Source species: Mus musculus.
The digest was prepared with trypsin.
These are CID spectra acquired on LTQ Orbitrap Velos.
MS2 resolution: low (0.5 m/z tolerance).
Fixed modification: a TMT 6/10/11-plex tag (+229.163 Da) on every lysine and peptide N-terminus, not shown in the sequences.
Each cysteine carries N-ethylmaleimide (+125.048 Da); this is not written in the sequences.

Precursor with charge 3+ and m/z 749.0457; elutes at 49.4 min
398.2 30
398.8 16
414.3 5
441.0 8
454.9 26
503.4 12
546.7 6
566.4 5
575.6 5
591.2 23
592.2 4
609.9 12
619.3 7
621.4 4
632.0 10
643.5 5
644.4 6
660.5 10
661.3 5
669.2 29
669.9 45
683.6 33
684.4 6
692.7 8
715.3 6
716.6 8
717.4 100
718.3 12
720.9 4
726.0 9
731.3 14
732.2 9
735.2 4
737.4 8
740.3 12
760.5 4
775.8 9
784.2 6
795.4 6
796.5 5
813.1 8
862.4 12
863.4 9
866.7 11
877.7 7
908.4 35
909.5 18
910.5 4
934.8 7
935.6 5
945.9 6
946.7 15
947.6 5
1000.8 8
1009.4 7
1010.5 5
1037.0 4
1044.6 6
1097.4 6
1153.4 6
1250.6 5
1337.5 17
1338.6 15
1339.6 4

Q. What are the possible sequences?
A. ALHEDLPSGSFIQEDMAR, probability 99%

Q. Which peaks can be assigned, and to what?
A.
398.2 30 b5 2+
398.8 16 ?
414.3 5 b2
441.0 8 ?
454.9 26 b6 2+
503.4 12 b7 2+
546.7 6 b8 2+
566.4 5 ?
575.6 5 ?
591.2 23 ?
592.2 4 ?
609.9 12 b10-H2O 2+
619.3 7 ?
621.4 4 ?
632.0 10 ?
643.5 5 ?
644.4 6 ?
660.5 10 ?
661.3 5 ?
669.2 29 y12 2+
669.9 45 ?
683.6 33 b11-H2O 2+
684.4 6 ?
692.7 8 b11 2+
715.3 6 ?
716.6 8 ?
717.4 100 ?
718.3 12 ?
720.9 4 ?
726.0 9 y13 2+
731.3 14 y6-H2O
732.2 9 y6-H2O M+1
735.2 4 ?
737.4 8 ?
740.3 12 ?
760.5 4 ?
775.8 9 ?
784.2 6 ?
795.4 6 b5
796.5 5 ?
813.1 8 b13 2+
862.4 12 y7
863.4 9 ?
866.7 11 ?
877.7 7 b14 2+
908.4 35 b6
909.5 18 b6 M+1
910.5 4 ?
934.8 7 ?
935.6 5 ?
945.9 6 ?
946.7 15 ?
947.6 5 ?
1000.8 8 b16 2+
1009.4 7 y8
1010.5 5 y8 M+1
1037.0 4 ?
1044.6 6 ?
1097.4 6 ?
1153.4 6 y10
1250.6 5 ?
1337.5 17 y12
1338.6 15 y12 M+1
1339.6 4 ?

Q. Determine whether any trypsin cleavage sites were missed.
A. Missed sites: 0.

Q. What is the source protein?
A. Sushi, von Willebrand factor type A, EGF and pentraxin domain-containing protein 1 (Svep1, A2AVA0), residues 260 to 277.

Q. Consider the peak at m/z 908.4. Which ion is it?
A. For m/z 908.4, the assignment is b6: the first 6 residues (ALHEDL), charge 1+.